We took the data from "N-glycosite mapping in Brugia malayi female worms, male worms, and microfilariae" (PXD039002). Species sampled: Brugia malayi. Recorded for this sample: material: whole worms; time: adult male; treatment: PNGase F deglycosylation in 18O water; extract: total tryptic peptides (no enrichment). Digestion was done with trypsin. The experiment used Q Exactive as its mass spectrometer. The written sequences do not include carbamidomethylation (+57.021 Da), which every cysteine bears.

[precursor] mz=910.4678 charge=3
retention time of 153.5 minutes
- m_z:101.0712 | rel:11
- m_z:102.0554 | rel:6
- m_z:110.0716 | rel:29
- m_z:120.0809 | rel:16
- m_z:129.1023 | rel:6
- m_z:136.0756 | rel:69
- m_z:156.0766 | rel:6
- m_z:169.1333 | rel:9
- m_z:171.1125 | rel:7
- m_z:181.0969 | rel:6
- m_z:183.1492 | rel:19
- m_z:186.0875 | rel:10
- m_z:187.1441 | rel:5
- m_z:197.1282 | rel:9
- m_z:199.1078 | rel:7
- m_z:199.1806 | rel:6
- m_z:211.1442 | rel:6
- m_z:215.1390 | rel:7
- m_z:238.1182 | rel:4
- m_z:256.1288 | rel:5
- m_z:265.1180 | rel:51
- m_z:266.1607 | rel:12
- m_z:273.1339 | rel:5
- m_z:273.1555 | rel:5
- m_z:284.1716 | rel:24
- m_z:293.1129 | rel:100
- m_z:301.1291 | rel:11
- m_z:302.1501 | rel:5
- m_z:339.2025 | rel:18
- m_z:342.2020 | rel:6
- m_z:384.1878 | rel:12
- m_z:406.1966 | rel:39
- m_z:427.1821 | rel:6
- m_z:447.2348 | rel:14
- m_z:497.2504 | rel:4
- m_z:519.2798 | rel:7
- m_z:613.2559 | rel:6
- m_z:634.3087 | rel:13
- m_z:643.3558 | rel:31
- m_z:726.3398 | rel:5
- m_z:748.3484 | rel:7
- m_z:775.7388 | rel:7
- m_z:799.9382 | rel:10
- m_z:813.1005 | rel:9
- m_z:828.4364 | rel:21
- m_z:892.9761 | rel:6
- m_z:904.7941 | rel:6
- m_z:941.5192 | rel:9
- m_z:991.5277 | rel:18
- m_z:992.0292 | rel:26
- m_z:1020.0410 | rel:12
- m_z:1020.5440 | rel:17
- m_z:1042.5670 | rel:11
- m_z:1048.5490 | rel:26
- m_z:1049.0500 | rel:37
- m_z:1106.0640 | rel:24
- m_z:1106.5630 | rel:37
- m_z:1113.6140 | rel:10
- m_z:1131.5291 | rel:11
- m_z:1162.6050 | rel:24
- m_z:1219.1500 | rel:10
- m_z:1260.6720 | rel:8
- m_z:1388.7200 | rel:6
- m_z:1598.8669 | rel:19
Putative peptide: YEILDGGPTGQPIQFATIGQPVYHK
Chance of being right: 99%
Alternative assignments: none close
Modifications: none; Error: -1.6 ppm; Intensity explained: 95%; Bonds covered: 16 of 24; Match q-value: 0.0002; Observed mass: 2728.382 Da
Ions assigned:
| m/z | ion |
|---|---|
| 293.1129 | b2 |
| 136.0756 | immonium Y |
| 265.1180 | a2 |
| 406.1966 | b3 |
| 1106.5630 | y21^2+ isotope |
| 1049.0500 | y20^2+ isotope |
| 643.3558 | y5 |
| 110.0716 | immonium H |
| 1048.5490 | y20^2+ |
| 992.0292 | y18^2+ isotope |
| 1106.0640 | y21^2+ |
| 1162.6050 | y22^2+ |
| 284.1716 | y2 |
| 828.4364 | y7 |
| 183.1492 | internal-PI-CO |
| 1598.8669 | y14 |
| 339.2025 | internal-QPI |
| 991.5277 | y18^2+ |
| 1020.5440 | y19^2+ isotope |
| 120.0809 | immonium F |
| 447.2348 | y3 |
| 634.3087 | b5 |
| 1020.0410 | y19^2+ |
| 266.1607 | y2-H2O |
| 384.1878 | internal-PTGQ |
| 101.0712 | immonium Q |
| 301.1291 | internal-YH |
| 1131.5291 | b11 |
| 1042.5670 | y9 |
| 799.9382 | y14^2+ |
| 1219.1500 | y23^2+ |
| 1113.6140 | y10 |
| 186.0875 | internal-GQ |
| 813.1005 | y23^3+ |
| 169.1333 | internal-PV-CO |
| 197.1282 | internal-PV |
| 941.5192 | y8 |
| 1260.6720 | y11 |
| 519.2798 | b4 |
| 171.1125 | internal-IG |
| 748.3484 | b7 |
| 199.1078 | internal-PT |
| 215.1390 | internal-TI |
| 342.2020 | internal-ILD |
| 129.1023 | y1-H2O |
| 1388.7200 | y12 |
| 904.7941 | precursor-NH3^3+ |
| 181.0969 | internal-PT-H2O |
| 102.0554 | immonium E |
| 211.1442 | internal-PI |
| 273.1339 | internal-YH-CO |
| 256.1288 | internal-GPT |
| 187.1441 | internal-TI-CO |
| 497.2504 | internal-PVYH |
| 238.1182 | internal-GPT-H2O |